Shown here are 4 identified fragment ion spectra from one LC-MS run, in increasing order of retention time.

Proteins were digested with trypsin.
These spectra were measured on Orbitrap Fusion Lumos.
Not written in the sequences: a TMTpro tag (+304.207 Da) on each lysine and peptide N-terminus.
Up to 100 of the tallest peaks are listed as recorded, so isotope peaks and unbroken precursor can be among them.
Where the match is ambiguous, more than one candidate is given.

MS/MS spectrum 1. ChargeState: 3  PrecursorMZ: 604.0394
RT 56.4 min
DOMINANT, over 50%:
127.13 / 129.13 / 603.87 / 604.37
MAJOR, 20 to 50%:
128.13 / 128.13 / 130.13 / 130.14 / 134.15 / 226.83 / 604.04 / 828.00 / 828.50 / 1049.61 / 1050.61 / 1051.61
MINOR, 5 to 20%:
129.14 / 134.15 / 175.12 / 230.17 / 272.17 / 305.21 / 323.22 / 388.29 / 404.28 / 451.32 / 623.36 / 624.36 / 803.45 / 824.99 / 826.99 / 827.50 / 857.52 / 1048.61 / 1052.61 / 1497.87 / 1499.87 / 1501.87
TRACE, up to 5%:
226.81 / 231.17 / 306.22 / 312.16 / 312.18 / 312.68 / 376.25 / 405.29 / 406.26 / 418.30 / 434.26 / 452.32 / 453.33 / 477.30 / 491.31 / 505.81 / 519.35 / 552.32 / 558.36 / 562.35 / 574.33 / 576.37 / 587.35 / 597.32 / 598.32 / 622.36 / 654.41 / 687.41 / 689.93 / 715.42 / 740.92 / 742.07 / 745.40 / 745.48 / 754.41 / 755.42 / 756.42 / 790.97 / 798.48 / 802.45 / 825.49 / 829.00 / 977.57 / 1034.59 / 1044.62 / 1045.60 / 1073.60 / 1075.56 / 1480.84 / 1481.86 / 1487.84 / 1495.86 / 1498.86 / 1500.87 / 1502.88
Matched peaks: tag reporter 127.13, tag reporter 128.13, tag reporter 128.13, tag reporter 129.13, tag reporter 129.14, tag reporter 130.13, tag reporter 130.14, tag reporter 134.15, tag reporter 134.15, y1 175.12, tag ion 305.21, tag ion M+1 306.22, b3(2+) 477.30, b4(2+) 505.81, b5(2+) 562.35, y6 574.33, precursor(3+) 604.04, precursor(3+) M+1 604.37, b7(2+) 654.41, y7 687.41, b8(2+) 689.93, y9 857.52, y11 1073.60
Assignment: KTDGIIAAASVR
Confidence in the match: 90%
Mods: only the fixed ones
Mass error: -0.3 ppm
Intensity explained: 47%

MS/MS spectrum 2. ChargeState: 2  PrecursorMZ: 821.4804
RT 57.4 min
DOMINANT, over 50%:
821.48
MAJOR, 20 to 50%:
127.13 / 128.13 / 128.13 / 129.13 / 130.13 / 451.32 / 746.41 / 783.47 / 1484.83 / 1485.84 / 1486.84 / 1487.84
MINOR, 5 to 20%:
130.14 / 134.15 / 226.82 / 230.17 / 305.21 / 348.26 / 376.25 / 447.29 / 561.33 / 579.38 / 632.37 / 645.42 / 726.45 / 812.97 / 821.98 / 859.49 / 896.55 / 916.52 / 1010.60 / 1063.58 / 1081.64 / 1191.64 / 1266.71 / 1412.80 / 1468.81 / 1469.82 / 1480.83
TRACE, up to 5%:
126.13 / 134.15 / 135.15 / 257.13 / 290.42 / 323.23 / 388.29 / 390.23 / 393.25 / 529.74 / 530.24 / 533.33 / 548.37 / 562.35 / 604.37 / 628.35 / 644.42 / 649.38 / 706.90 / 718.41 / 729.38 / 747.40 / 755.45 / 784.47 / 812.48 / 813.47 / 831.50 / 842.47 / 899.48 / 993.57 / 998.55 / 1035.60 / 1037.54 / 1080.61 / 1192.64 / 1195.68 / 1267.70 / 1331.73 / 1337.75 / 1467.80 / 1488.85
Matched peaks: tag reporter 126.13, tag reporter 127.13, tag reporter 128.13, tag reporter 128.13, tag reporter 129.13, tag reporter 130.13, tag reporter 130.14, tag reporter 134.15, tag reporter 134.15, tag reporter 135.15, int(ANA) 257.13, tag ion 305.21, a1 348.26, b1 376.25, b2 447.29, y1 451.32, a3 533.33, b3 561.33, y2-NH3 562.35, y2 579.38, a4 604.37, b4 632.37, a5 718.41, y3 726.45, b5-NH3 729.38, b5 746.41, y4 783.47, y4 M+1 784.47, precursor-H2O(2+) 812.48, precursor-NH3(2+) 812.97, precursor-NH3(2+) M+1 813.47, precursor(2+) 821.48, precursor(2+) M+1 821.98, a6 831.50, b6-NH3 842.47, b6 859.49, y5 896.55, b7-NH3 899.48, b7 916.52, y6-NH3 993.57, y6 1010.60, b8 1063.58, y7 1081.64, b9 1191.64, b9 M+1 1192.64, y8 1195.68, y9 1266.71, y9 M+1 1267.70
Assignment: AANANLGFQK
Confidence in the match: 99%
Mods: only the fixed ones
Mass error: -2.0 ppm
Intensity explained: 75%

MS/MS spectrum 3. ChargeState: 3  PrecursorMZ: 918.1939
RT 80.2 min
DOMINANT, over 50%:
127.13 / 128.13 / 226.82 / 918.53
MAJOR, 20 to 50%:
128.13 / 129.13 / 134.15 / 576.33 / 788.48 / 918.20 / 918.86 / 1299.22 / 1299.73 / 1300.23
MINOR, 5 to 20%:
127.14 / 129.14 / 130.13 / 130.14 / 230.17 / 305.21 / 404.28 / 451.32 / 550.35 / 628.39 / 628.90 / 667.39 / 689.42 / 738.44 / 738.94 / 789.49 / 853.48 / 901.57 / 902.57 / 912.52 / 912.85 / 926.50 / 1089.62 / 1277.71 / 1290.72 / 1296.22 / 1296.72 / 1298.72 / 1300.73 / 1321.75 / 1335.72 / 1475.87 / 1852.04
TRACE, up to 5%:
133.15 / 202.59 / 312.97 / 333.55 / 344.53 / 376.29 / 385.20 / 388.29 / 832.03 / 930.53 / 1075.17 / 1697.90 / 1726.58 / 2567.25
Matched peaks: tag reporter 127.13, tag reporter 127.14, tag reporter 128.13, tag reporter 128.13, tag reporter 129.13, tag reporter 129.14, tag reporter 130.13, tag reporter 130.14, tag reporter 133.15, tag reporter 134.15, tag ion 305.21, a1 376.29, int(GDIV) 385.20, b1 404.28, y1 451.32, y4(2+) 550.35, b3 576.33, y6(2+) 628.39, y6(2+) M+1 628.90, y3 667.39, b4 689.42, y8(2+) 738.44, y8(2+) M+1 738.94, b5 788.48, b5 M+1 789.49, b6 901.57, b6 M+1 902.57, precursor-NH3(3+) 912.52, precursor-NH3(3+) M+1 912.85, precursor(3+) 918.20, y11(2+) 926.50, b9 1277.71, y8 1475.87
Assignment: VGDIVIFNDGYGVKSEK
Confidence in the match: 99%
Mods: only the fixed ones
Mass error: -1.1 ppm
Intensity explained: 55%

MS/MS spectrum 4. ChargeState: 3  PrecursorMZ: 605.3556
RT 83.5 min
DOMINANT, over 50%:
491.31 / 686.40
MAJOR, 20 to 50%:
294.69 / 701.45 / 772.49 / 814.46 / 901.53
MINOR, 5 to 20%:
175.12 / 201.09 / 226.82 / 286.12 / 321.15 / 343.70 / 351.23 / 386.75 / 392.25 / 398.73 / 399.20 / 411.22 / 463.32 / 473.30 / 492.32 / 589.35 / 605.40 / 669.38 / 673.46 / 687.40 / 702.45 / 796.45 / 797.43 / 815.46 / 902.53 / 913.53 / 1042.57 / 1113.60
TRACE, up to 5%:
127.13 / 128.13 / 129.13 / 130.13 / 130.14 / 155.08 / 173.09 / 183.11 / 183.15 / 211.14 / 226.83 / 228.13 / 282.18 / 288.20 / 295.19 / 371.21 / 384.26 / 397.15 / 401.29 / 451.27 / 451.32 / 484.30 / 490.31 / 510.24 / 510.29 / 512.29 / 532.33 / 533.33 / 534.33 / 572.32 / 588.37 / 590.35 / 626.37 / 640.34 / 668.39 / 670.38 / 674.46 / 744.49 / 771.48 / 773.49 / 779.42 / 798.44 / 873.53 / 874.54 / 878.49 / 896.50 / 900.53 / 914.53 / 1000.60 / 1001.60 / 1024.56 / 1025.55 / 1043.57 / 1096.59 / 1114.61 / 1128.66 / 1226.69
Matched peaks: tag reporter 127.13, tag reporter 128.13, tag reporter 129.13, tag reporter 130.13, tag reporter 130.14, int(PG) 155.08, int(AE-CO) 173.09, y1 175.12, int(PL-CO) 183.15, int(AE) 201.09, int(PL) 211.14, int(VQ) 228.13, int(PLA) 282.18, int(PGM) 286.12, y2 288.20, y6(2+) 343.70, y3-NH3 384.26, b1 392.25, int(PGML) 399.20, y3 401.29, int(PLAE) 411.22, a2 463.32, b2-H2O 473.30, b2 491.31, b2 M+1 492.32, int(PLAEV) 510.29, int(PGMLL) 512.29, y4 532.33, y4 M+1 533.33, y5-NH3 572.32, b3 588.37, y5 589.35, y5 M+1 590.35, y6-NH3 669.38, y6-NH3 M+1 670.38, a4 673.46, a4 M+1 674.46, y6 686.40, y6 M+1 687.40, b4 701.45, b4 M+1 702.45, a5 744.49, b5 772.49, b5 M+1 773.49, y7-NH3 797.43, y7-NH3 M+1 798.44, y7 814.46, y7 M+1 815.46, a6 873.53, a6 M+1 874.54, y8-NH3 896.50, b6 901.53, b6 M+1 902.53, y8 913.53, y8 M+1 914.53, b7 1000.60, b7 M+1 1001.60, y9-H2O 1024.56, y9-NH3 1025.55, y9 1042.57, y9 M+1 1043.57, y10-NH3 1096.59, y10 1113.60, y10 M+1 1114.61, b8 1128.66, y11 1226.69
Assignment: SVPLAEVQPGMLLR
Confidence in the match: 99%
Mods: only the fixed ones
Mass error: -0.4 ppm
Intensity explained: 83%